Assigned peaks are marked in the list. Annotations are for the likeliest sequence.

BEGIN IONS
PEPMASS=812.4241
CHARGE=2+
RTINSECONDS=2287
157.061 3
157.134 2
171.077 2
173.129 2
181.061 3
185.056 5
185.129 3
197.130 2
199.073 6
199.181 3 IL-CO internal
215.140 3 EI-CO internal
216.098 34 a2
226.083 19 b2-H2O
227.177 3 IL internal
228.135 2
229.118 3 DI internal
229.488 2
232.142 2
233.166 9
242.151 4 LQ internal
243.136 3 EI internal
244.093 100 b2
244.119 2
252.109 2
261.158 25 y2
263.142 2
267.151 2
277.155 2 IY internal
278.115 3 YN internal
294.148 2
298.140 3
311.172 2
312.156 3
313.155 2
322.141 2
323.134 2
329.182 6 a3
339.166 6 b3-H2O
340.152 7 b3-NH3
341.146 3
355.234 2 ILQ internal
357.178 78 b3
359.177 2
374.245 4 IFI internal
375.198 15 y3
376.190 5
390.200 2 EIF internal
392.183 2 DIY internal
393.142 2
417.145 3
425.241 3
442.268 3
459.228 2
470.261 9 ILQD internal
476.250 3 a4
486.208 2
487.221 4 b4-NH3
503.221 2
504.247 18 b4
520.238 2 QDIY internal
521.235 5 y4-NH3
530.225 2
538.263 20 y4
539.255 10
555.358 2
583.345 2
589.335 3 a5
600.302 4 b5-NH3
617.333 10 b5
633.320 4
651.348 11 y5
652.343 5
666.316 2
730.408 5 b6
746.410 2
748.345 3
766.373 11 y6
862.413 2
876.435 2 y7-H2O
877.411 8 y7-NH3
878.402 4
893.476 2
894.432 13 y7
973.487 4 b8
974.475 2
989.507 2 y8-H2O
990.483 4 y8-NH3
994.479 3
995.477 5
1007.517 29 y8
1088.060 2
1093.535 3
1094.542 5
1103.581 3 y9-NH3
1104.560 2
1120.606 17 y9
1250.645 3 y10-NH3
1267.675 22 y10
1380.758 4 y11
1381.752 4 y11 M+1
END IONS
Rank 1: NEIFILQDIYNNK - 99%
Mods: none; Formula: C74H114N18O23; Calculated monoisotopic mass: 1622.8304 Da; Precursor mass error: +2.0 ppm; Share of listed intensity explained: 78%; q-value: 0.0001

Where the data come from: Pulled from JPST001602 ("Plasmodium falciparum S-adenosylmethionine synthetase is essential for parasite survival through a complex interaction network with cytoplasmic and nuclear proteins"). Recorded for this sample: organism: Plasmodium falciparum; strain: NF54; extract: streptavidin pull-down of biotinylated proteins; method: nanoLC-MS/MS Orbitrap Exploris 480 DDA positive mode. Enzymatic digestion was performed using trypsin. Tandem mass spectra were obtained by HCD.